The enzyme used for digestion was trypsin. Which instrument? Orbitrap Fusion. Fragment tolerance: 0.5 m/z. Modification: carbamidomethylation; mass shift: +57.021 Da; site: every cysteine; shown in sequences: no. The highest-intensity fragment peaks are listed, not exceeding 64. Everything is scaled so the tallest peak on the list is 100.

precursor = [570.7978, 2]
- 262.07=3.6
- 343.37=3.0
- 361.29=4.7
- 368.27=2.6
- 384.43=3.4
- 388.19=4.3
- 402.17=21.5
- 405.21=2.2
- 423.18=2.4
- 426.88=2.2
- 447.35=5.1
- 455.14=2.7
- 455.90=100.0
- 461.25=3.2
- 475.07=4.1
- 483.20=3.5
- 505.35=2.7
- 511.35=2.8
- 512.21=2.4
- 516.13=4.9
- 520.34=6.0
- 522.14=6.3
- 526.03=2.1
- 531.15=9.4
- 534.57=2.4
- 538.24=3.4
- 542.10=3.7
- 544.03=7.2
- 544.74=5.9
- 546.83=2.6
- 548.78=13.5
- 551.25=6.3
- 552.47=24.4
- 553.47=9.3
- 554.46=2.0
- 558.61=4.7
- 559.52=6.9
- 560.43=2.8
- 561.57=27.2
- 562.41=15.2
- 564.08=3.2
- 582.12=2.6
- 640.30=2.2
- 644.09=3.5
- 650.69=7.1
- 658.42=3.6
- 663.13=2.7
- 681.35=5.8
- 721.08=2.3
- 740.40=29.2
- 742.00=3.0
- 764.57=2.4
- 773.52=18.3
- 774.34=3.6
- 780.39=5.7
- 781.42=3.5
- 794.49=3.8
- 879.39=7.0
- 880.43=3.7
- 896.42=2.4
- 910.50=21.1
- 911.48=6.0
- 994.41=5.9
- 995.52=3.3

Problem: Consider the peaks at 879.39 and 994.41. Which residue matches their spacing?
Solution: The gap comes to 115.02. The residue that fits is aspartate (D), residue mass 115.03.

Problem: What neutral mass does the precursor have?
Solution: First m/z − 1.00728, then × 2: 1139.581 Da.

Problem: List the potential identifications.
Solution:
1. TEHDVVVVDK (prob. 99%)

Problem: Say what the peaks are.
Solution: 262.07 -> y2, 361.29 -> y3, 368.27 -> b3, 455.14 -> a4, 455.90 -> y8^2, 483.20 -> b4, 561.57 -> p-H2O^2, 582.12 -> b5, 658.42 -> y6, 681.35 -> b6, 773.52 -> y7, 774.34 -> y7 M+1, 780.39 -> b7, 781.42 -> b7 M+1, 879.39 -> b8, 880.43 -> b8 M+1, 910.50 -> y8, 911.48 -> y8 M+1, 994.41 -> b9, 995.52 -> b9 M+1